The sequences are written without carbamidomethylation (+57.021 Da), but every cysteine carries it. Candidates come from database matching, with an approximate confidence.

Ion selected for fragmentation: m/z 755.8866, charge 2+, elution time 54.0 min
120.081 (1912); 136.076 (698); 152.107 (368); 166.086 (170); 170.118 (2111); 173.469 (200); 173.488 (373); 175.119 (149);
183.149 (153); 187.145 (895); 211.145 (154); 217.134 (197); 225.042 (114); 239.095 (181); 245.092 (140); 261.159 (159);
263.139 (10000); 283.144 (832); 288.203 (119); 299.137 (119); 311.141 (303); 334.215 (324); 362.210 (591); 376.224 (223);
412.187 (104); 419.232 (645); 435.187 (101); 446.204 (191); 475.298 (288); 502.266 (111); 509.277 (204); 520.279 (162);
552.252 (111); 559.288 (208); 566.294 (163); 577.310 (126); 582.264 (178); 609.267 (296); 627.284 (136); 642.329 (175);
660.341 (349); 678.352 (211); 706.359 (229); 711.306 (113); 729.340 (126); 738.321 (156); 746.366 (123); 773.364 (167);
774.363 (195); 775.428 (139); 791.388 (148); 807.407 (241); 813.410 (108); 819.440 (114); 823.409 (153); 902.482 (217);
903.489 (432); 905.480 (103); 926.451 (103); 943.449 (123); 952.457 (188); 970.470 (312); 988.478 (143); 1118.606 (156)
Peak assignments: Imm-F at 120.08, Imm-Y at 136.08, y(1) at 166.09, int(LP-CO) at 183.15, int(LP) at 211.15, int(FL) at 261.16, y(2) at 263.14, a(2) at 283.14, b(2) at 311.14, int(FK[+86.0368]-CO) at 334.22, int(FK[+86.0368]) at 362.21, y(3) at 376.22, b(3) at 412.19, int(GFK[+86.0368]) at 419.23, int(FK[+86.0368]F) at 509.28, int(TGFK[+86.0368]) at 520.28, b(5)-H2O at 552.25, b(6)-H2O at 609.27, b(6) at 627.28, b(8)-H2O at 970.47, b(8) at 988.48
Likeliest peptide: FYTGTGFK[+86.0368]FLPF
Estimated confidence: 90%
Alternative assignments: none close
Molecular formula: C78H103N13O18 | Precursor mass error: +2.8 ppm | Bond coverage: 7 of 11 | Source protein: V-type proton ATPase 116 kDa subunit a 1 (Atp6v0a1, Q9Z1G4) | Residues: 816-827 | Protein's organism: Mus musculus | Neutral mass: 1509.759 Da | Peptide ends: one end was not made by the enzyme | Order taken from the database: F1-Y2, G4-G6, F7-K8

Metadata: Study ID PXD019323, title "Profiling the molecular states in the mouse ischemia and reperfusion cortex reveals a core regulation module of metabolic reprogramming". Material from Mus musculus was analysed. Proteolysis: trypsin. Instrument: Q Exactive Plus (fragmentation by HCD).